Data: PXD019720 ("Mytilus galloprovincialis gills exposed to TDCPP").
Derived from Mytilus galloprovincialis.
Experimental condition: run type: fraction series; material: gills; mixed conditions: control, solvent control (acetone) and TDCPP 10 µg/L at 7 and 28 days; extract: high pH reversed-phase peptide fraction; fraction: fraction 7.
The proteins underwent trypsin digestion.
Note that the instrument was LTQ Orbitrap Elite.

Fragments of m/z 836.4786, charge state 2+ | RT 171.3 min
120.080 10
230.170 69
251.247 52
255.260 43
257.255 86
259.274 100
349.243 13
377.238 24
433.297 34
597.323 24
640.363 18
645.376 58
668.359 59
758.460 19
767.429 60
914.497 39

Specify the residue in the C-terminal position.
K, that is, lysine.

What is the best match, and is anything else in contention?
[TMT6plex]-FYGAVFLPDGK[TMT6plex]
Probability: 0.99

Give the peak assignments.
230.170 intact tag | 767.429 b5 | 668.359 b4 | 645.376 y4 | 914.497 b6 | 433.297 y2 | 597.323 b3 | 377.238 b1 | 758.460 y5 | 640.363 a4 | 349.243 a1 | 120.080 F immonium

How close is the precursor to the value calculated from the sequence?
Calculation gives m/z 836.4792, hence an error of -0.7 ppm.

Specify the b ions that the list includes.
b1, b3, b4, b5 and b6.